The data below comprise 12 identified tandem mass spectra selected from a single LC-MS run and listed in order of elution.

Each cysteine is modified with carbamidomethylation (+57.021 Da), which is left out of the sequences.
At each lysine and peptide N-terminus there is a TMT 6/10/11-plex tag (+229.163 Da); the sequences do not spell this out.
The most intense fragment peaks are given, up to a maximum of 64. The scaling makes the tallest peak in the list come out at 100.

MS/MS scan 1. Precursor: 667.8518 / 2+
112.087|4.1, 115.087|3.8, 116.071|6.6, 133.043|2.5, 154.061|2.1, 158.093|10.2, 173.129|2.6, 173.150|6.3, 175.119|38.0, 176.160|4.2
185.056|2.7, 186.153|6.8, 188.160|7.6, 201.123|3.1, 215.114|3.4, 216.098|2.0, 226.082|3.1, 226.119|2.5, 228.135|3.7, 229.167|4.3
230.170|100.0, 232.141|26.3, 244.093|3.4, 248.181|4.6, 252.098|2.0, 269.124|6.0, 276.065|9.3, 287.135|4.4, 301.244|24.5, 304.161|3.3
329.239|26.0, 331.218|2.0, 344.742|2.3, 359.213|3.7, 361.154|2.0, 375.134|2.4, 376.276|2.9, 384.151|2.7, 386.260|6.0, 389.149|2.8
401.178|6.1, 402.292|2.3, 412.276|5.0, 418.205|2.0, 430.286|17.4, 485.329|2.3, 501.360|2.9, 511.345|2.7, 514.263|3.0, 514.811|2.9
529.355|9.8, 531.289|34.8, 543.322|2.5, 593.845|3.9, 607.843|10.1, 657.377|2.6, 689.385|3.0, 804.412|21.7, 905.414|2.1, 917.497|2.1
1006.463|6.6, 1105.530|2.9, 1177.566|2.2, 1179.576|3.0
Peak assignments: cleaved tag at 230.170; y1 at 175.119; y4 at 531.289; b1 at 329.239; a1 at 301.244; b5 at 804.412; b2 at 430.286; y1-NH3 at 158.093; b3 at 529.355; int CD at 276.065; y8 at 1006.463; y3-NH3 at 401.178; b2-H2O at 412.276; y2-NH3 at 287.135; immonium R-NH3 at 112.087; int LN at 228.135; int NE at 244.093; y2 at 304.161; int TV at 201.123; int NE-H2O at 226.082; b4 at 689.385; y4-NH3 at 514.263; a3 at 501.360; int CDL at 389.149; b3-H2O at 511.345; int TV-CO at 173.129; immonium C(cam) at 133.043; int VCD at 375.134; a2 at 402.292; y7 at 905.414; b6 at 917.497; y3 at 418.205; int TVC at 361.154; int NE-CO at 216.098
Leading candidate: VTVCDLNER
Confidence: near certain

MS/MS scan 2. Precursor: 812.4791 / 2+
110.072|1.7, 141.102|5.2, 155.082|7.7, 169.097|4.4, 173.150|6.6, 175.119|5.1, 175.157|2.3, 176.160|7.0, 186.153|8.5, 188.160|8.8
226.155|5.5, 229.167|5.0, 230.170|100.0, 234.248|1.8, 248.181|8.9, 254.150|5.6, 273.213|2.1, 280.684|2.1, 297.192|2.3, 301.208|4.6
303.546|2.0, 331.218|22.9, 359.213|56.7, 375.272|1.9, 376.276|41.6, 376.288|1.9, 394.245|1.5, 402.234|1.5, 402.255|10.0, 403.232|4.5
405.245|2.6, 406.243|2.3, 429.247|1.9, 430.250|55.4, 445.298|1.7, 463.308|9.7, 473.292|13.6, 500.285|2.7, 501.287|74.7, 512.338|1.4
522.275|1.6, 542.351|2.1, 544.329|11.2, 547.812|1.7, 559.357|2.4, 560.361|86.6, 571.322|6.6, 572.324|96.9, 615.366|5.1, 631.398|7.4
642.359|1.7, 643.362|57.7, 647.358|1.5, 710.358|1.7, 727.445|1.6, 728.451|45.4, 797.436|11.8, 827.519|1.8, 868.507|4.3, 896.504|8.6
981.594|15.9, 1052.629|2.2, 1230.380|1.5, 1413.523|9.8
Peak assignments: cleaved tag at 230.170; b4 at 572.324; y3 at 560.361; b3 at 501.287; b5 at 643.362; b1 at 359.213; b2 at 430.250; y5 at 728.451; y1 at 376.276; a1 at 331.218; y8 at 981.594; a3 at 473.292; b7 at 797.436; a4 at 544.329; a2 at 402.255; y2 at 463.308; b8 at 896.504; int PG at 155.082; y4 at 631.398; int PGV at 254.150; int AP-CO at 141.102; a5 at 615.366; int AP at 169.097; a8 at 868.507; y9 at 1052.629; y3-H2O at 542.351; y6 at 827.519; y2-H2O at 445.298
Leading candidate: EAAAAPGVPAPSK
Confidence: near certain

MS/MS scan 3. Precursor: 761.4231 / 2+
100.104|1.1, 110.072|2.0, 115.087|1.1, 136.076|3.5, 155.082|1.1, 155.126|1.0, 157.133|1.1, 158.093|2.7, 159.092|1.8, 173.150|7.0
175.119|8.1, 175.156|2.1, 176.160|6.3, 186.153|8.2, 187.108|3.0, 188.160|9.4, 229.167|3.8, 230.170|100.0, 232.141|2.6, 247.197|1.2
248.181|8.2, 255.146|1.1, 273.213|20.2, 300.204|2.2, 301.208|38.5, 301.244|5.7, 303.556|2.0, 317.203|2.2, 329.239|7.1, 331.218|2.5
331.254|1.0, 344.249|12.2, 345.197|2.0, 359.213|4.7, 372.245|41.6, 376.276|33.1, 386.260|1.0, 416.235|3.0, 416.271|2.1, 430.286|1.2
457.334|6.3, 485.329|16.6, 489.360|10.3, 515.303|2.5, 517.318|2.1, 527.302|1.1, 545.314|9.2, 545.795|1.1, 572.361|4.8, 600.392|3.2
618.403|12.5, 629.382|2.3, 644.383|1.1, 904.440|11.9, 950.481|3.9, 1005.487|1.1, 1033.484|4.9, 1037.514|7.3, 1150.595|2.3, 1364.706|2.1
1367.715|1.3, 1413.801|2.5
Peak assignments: cleaved tag at 230.170; b2 at 372.245; b1 at 301.208; y1 at 376.276; a1 at 273.213; b3 at 485.329; y3 at 618.403; a2 at 344.249; b7 at 904.440; y2 at 489.360; y7 at 1037.514; a3 at 457.334; b8 at 1033.484; b4 at 572.361; y6 at 950.481; y3-H2O at 600.392; y8 at 1150.595; b5 at 629.382; a8 at 1005.487
Leading candidate: AAISGCDEIK
Confidence: near certain

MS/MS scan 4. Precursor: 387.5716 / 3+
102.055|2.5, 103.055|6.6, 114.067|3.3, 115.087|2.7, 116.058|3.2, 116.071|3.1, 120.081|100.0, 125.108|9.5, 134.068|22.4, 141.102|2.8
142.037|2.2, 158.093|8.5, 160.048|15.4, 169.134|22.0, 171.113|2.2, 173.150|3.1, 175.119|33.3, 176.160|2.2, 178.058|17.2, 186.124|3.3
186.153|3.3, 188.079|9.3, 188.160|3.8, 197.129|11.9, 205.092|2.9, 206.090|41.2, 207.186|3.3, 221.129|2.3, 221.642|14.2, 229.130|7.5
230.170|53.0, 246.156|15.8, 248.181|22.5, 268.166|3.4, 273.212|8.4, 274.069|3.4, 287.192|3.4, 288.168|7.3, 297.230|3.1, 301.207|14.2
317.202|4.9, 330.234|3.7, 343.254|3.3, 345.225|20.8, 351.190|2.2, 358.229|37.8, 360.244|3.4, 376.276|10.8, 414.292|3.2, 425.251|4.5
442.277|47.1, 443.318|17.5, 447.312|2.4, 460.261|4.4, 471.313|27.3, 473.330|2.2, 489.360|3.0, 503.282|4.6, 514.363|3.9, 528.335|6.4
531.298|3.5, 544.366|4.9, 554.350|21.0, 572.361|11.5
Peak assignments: immonium F at 120.081; cleaved tag at 230.170; y4 at 442.277; b2 at 358.229; y1 at 175.119; b3 at 471.313; int PV-CO at 169.134; b4-H2O at 554.350; y3 at 345.225; a3 at 443.318; y2 at 246.156; b1 at 301.207; y4 2+ at 221.642; int PV at 197.129; b4 at 572.361; y1-NH3 at 158.093; a1 at 273.212; y2-NH3 at 229.130; a4 at 544.366; y4-NH3 at 425.251; a2 at 330.234; int PVA at 268.166; int GL at 171.113
Leading candidate: AGLTFPVAR
Confidence: near certain

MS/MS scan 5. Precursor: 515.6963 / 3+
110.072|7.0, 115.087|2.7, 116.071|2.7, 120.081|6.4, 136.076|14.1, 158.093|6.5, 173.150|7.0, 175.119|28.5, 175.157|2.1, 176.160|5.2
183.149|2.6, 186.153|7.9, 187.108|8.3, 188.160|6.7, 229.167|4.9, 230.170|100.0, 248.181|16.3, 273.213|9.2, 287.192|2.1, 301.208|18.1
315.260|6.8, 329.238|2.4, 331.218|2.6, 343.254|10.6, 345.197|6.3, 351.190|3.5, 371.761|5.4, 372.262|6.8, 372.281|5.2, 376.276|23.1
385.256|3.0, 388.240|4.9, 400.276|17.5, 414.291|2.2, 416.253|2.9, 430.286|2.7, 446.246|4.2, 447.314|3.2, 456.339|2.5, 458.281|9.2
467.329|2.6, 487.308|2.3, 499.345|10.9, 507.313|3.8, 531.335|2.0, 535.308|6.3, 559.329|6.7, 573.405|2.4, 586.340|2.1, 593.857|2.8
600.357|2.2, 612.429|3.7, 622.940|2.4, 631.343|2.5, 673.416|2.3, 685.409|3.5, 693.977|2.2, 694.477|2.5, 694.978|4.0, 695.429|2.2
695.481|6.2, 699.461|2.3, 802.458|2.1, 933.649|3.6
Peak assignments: cleaved tag at 230.170; y1 at 376.276; b1 at 301.208; b2 at 400.276; b3 at 499.345; a1 at 273.213; a2 at 372.281; b4 at 612.429; y4 at 933.649; y4 2+ at 467.329; y7 2+ at 622.940; y6 2+ at 573.405; b5 at 699.461
Leading candidate: AVVISLKK
Confidence: near certain

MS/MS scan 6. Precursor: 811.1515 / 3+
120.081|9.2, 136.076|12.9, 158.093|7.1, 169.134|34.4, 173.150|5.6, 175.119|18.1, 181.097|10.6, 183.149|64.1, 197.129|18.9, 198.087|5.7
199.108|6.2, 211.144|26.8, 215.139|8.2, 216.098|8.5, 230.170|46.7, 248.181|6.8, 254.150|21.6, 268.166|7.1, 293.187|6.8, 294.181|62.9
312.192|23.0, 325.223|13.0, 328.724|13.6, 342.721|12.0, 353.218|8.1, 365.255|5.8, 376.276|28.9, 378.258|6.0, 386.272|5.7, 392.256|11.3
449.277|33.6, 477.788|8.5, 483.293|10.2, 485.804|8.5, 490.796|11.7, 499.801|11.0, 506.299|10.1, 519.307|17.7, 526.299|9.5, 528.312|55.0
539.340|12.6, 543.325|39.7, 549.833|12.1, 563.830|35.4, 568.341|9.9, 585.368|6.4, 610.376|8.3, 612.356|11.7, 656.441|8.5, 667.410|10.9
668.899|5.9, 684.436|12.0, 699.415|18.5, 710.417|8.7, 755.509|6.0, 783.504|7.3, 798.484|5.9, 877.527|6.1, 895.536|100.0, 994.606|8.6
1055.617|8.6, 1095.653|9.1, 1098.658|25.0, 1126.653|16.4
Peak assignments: y9 at 895.536; int PI-CO at 183.149; int PIT-H2O at 294.181; b9 2+ at 528.312; cleaved tag at 230.170; y5 at 543.325; b10 2+ at 563.830; int VP-CO at 169.134; b7 2+ at 449.277; int PI at 211.144; a10 at 1098.658; int PIT at 312.192; int PVG at 254.150; int VP at 197.129; y7 at 699.415; y1 at 175.119; b9-H2O 2+ at 519.307; b10 at 1126.653; b5 2+ at 342.721; b5 at 684.436; b8-H2O 2+ at 490.796; b11 2+ at 612.356; b6 2+ at 392.256; b8 2+ at 499.801; b5-NH3 at 667.410; int PT-H2O at 181.097; b4-NH3 at 568.341; y5-NH3 at 526.299; y11 at 1095.653; b13-H2O 2+ at 710.417; b9 at 1055.617; y10 at 994.606; int NT at 216.098; a5 at 656.441; int IT at 215.139; int VPVG at 353.218; b6 at 783.504; y1-NH3 at 158.093; b4 2+ at 293.187; b4 at 585.368; int PT at 199.108; y9-H2O at 877.527; a6 at 755.509; b12 2+ at 668.899; y8 at 798.484; b1 at 386.272; int NT-H2O at 198.087
Leading candidate: RGAAVVNTGAPITVPVGVPTLGR
Confidence: near certain

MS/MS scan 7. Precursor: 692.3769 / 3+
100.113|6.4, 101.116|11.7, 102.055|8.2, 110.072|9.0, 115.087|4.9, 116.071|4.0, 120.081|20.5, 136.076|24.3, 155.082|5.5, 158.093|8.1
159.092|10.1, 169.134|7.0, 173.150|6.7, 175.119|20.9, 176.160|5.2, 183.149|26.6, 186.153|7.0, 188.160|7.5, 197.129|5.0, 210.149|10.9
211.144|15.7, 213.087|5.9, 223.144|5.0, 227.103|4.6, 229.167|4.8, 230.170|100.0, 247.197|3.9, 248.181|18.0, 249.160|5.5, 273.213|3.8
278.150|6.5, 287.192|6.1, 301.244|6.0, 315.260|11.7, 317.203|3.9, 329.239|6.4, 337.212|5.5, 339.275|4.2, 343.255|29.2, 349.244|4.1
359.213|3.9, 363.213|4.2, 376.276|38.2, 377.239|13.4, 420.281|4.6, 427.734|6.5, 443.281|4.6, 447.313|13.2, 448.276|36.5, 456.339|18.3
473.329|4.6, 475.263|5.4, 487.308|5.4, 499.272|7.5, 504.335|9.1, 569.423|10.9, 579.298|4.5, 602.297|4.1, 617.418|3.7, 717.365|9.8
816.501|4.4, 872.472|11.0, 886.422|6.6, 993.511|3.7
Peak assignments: cleaved tag at 230.170; b2 at 448.276; immonium Y at 136.076; y1 at 175.119; immonium F at 120.081; b1 at 377.239; b6 at 872.472; y8 at 717.365; immonium E at 102.055; y1-NH3 at 158.093; y5 at 475.263; a2 at 420.281; a1 at 349.244; y10 at 993.511
Leading candidate: FAPPTEPLYLGNAGTAAR
Confidence: very likely

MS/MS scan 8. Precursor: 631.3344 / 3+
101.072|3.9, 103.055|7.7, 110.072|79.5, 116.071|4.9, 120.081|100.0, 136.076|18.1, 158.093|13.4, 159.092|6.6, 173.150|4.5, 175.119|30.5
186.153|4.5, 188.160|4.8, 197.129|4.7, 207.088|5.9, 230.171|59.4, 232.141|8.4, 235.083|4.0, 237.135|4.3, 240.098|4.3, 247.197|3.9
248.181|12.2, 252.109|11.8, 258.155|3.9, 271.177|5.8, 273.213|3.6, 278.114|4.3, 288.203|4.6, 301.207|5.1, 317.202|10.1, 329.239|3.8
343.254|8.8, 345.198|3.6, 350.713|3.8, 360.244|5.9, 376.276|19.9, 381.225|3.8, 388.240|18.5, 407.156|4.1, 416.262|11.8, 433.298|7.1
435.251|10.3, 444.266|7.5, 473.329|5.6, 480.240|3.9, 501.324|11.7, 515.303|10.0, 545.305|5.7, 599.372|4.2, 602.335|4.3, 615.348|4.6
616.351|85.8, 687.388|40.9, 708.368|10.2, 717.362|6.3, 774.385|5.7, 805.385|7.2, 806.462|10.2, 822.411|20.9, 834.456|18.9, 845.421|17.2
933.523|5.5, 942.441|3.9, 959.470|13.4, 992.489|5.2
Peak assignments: immonium F at 120.081; b4 at 616.351; immonium H at 110.072; cleaved tag at 230.171; b5 at 687.388; y1 at 175.119; y6 at 822.411; b6 at 834.456; b2 at 388.240; immonium Y at 136.076; y7 at 959.470; y1-NH3 at 158.093; y3 at 416.262; int HN at 252.109; b3 at 501.324; a6 at 806.462; y5 at 708.368; b1 at 317.202; y6-NH3 at 805.385; a2 at 360.244; y2-NH3 at 271.177; y4 at 545.305; a3 at 473.329; b7 at 933.523; y2 at 288.203; int VH at 237.135; int NY at 278.114; int NYE at 407.156; y7 2+ at 480.240; immonium Q at 101.072; y7-NH3 at 942.441
Leading candidate: SAIDAFVHNYEQLR
Confidence: near certain

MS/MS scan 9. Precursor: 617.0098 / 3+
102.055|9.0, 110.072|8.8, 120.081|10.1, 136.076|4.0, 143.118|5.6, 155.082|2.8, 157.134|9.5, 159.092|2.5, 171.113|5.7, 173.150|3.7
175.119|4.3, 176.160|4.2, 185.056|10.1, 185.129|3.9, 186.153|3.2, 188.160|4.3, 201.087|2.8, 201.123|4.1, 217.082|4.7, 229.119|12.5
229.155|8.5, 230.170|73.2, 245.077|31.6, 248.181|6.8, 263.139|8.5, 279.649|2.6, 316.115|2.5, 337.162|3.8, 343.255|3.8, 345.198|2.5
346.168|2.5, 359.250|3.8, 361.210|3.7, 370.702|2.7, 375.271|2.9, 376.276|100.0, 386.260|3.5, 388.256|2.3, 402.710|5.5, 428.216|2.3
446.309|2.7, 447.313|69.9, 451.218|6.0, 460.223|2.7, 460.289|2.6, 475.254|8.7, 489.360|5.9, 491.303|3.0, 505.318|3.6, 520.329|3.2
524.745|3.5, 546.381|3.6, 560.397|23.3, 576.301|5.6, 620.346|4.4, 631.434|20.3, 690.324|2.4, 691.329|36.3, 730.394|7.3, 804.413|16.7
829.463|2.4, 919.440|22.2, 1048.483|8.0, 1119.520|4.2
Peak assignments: y1 at 376.276; cleaved tag at 230.170; y2 at 447.313; b4 at 691.329; int DE at 245.077; y3 at 560.397; b6 at 919.440; y4 at 631.434; b5 at 804.413; int DL at 229.119; int AL-CO at 157.134; immonium E at 102.055; b2 at 475.254; b7 at 1048.483; int AV at 171.113; int AV-CO at 143.118; b3 at 576.301; int TD at 217.082; b8 at 1119.520; int DL-CO at 201.123; int AL at 185.129; y1-NH3 at 359.250; b1 at 361.210; int EA at 201.087; int DEA at 316.115
Leading candidate: MNTDLDEAVALAK
Confidence: near certain

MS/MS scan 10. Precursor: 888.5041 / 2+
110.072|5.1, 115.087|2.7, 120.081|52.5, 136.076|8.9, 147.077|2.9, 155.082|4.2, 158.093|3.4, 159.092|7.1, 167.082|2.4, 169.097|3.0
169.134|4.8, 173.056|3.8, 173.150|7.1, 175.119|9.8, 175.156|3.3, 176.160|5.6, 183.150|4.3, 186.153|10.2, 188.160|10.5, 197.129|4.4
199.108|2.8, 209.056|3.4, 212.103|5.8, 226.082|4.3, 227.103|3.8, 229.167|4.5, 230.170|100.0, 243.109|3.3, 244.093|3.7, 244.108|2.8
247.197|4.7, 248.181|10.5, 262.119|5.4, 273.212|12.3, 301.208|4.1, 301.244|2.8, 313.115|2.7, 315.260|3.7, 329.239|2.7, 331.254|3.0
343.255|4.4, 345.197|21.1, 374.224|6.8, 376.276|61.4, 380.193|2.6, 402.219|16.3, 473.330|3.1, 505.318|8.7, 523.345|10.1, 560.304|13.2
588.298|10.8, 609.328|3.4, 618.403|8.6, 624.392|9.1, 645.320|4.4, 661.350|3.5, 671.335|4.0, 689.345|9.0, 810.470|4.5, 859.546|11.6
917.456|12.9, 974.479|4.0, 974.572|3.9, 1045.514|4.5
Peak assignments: cleaved tag at 230.170; y1 at 376.276; b1 at 345.197; b2 at 402.219; a3 at 560.304; b6 at 917.456; y6 at 859.546; b3 at 588.298; b4 at 689.345; y2 at 505.318; y3 at 618.403; immonium W at 159.092; a2 at 374.224; b8 at 1045.514; b7 at 974.479; b4-H2O at 671.335; y7 at 974.572; int DGA at 244.093; a4 at 661.350
Leading candidate: DGWTIDGALLEK
Confidence: near certain

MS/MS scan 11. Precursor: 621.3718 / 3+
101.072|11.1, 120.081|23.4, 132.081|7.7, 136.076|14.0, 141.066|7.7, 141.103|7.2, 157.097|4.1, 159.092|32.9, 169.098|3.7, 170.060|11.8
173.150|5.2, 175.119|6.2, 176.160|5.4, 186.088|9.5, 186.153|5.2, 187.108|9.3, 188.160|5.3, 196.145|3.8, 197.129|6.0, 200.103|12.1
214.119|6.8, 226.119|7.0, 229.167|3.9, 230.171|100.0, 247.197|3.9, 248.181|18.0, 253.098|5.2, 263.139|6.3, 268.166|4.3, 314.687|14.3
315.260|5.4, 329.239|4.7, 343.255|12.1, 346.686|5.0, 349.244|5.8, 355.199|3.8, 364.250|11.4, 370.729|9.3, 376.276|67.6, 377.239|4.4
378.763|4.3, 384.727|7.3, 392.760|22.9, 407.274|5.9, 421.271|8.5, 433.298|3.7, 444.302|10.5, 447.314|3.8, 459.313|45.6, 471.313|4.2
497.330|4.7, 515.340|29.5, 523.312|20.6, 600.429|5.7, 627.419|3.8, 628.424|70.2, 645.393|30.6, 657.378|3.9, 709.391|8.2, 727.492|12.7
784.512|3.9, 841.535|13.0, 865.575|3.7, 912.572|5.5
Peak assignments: cleaved tag at 230.171; b4 at 628.424; y1 at 376.276; y2-CH4SO at 459.313; immonium W at 159.092; y3-CH4SO at 645.393; b3 at 515.340; y2 at 523.312; b7 at 841.535; b5 at 727.492; b1 at 343.255; immonium Q at 101.072; b2 at 444.302; int GGA at 186.088; y3 at 709.391; int VGG at 214.119; a4 at 600.429; b8 at 912.572; a1 at 315.260; y3-NH3 2+ at 346.686; b3-H2O at 497.330; b6 at 784.512; y3 2+ at 355.199
Leading candidate: LTALVGGAQIWM(ox)K
Confidence: near certain

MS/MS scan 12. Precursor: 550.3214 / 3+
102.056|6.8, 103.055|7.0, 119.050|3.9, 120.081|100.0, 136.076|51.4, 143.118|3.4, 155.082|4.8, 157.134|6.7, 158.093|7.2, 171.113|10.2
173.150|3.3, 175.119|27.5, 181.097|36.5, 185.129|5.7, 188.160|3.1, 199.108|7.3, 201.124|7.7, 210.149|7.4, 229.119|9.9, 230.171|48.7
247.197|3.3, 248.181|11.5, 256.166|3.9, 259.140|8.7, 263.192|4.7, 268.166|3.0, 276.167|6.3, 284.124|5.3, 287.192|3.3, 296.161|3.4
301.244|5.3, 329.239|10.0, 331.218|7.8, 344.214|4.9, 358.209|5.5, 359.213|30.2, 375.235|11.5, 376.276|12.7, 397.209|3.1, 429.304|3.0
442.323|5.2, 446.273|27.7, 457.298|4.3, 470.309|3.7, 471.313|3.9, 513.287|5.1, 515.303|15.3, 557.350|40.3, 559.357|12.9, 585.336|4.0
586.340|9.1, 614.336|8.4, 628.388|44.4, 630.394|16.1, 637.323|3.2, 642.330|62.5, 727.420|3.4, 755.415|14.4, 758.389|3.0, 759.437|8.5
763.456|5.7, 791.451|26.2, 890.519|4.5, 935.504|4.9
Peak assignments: immonium Y at 136.076; cleaved tag at 230.171; b4 at 628.388; b3 at 557.350; y4 at 446.273; y1 at 175.119; b5 at 791.451; y6 at 630.394; y5 at 559.357; y3 at 375.235; b1 at 329.239; y2-NH3 at 259.140; y7 at 759.437; y1-NH3 at 158.093; immonium E at 102.056; y2 at 276.167; a5 at 763.456; y3-NH3 at 358.209; a1 at 301.244; b2 at 442.323; b6 at 890.519; int AIA at 256.166
Leading candidate: VLDAYVEAIAVTR
Confidence: near certain

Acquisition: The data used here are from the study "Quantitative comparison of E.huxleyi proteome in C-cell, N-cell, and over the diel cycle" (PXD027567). Sample species: Emiliania huxleyi. Proteins were proteolysed with trypsin. Acquired on Q Exactive HF with HCD.